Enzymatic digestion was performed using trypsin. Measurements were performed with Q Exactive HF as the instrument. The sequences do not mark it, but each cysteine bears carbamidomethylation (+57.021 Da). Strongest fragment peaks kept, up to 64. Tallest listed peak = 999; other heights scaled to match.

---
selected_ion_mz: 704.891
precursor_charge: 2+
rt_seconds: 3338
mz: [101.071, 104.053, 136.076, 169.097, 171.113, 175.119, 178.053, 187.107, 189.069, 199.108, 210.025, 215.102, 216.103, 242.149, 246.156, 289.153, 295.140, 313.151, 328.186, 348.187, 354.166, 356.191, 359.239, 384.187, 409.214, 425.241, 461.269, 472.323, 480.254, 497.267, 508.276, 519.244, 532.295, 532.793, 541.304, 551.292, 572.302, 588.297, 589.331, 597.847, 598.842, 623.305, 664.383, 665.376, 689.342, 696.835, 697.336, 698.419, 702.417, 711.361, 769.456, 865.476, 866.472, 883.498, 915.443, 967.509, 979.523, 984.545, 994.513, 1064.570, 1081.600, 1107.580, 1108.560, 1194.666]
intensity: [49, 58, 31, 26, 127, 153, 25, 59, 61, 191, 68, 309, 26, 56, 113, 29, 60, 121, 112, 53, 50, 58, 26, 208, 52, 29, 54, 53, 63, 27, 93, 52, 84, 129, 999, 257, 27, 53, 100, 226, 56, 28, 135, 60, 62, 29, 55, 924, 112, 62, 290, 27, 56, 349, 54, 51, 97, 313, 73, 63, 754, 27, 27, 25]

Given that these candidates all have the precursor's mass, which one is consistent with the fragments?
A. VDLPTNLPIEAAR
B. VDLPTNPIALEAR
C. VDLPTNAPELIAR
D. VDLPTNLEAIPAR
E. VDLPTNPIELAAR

C
The b and y ions that match come to 12 for A, 12 for B, 15 for C, 12 for D and 13 for E.

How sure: high, 99%
Explained peaks: 169.097 int(AP); 171.113 int(PT-CO); 175.119 y1; 187.107 a2; 199.108 int(PT); 215.102 b2; 216.103 b2 M+1; 246.156 y2; 295.140 int(PTN-H2O); 313.151 int(PTN); 328.186 b3; 359.239 y3; 384.187 int(PTNA); 425.241 b4; 472.323 y4; 508.276 b5-H2O; 532.295 y10-H2O++; 532.793 y10-NH3++; 541.304 y10++; 589.331 y11-NH3++; 597.847 y11++; 623.305 b6-NH3; 698.419 y6; 711.361 b7; 769.456 y7; 866.472 y8-NH3; 883.498 y8; 984.545 y9; 1064.570 y10-NH3; 1081.600 y10